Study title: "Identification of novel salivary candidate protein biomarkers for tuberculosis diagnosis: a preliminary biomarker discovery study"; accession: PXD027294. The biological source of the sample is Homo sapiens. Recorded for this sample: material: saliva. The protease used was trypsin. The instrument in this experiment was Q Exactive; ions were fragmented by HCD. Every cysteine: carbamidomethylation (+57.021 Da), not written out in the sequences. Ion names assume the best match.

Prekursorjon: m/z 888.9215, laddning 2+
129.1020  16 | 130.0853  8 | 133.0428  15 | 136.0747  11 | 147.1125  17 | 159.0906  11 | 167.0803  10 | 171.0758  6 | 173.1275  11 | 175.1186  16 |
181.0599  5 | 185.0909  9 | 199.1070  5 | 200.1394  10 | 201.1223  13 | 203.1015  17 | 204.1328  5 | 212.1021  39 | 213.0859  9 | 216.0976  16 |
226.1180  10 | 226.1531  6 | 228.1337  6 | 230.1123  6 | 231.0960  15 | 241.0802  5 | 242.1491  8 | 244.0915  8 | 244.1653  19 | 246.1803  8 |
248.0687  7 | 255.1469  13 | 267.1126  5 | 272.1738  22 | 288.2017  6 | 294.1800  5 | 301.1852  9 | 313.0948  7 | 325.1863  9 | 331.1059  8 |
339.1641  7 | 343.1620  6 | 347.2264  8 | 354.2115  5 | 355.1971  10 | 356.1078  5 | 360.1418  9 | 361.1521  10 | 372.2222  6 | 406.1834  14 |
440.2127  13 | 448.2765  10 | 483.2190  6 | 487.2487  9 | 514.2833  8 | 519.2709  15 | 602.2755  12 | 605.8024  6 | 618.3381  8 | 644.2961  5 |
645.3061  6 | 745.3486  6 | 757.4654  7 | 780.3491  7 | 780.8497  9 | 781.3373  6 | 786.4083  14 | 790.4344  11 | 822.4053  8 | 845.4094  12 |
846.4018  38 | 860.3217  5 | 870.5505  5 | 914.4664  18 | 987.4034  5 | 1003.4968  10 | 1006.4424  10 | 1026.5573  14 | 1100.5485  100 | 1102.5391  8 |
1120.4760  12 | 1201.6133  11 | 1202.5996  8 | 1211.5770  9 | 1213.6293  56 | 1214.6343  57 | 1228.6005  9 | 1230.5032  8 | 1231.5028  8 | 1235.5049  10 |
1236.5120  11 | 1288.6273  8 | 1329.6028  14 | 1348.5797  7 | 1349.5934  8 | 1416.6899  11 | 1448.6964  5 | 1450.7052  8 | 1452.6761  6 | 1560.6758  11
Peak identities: {"y1 +K": 147.11, "y2 +V": 246.18, "y3 +T": 347.23, "y4 +T": 448.28, "y7 +DQV": 790.43, "y9 +HV": 1026.56, "b2 +TE": 231.10, "b3 +E": 360.14, "b8": 987.40, "b10 +DQ": 1230.50, "y1-H2O": 129.10, "y1-NH3": 130.09, "b2-H2O": 213.09, "a2": 203.10, "b10 iso1": 1231.50}
ID: TEEEDFHVDQVTTVK
Probability correct: 90%
Modifications: none | Chemical formula: C76H117N19O30 | Precursor error: +4.0 ppm | Bond coverage: 9 of 14 | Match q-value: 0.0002 | Protein match: Alpha-1-antitrypsin (SERPINA1, P01009) | Protein positions: 227-241 | Species: Homo sapiens | Termini: one end was not made by the enzyme | Order taken from the database: T1-E2, E4-F6, H7-V8, D9-Q10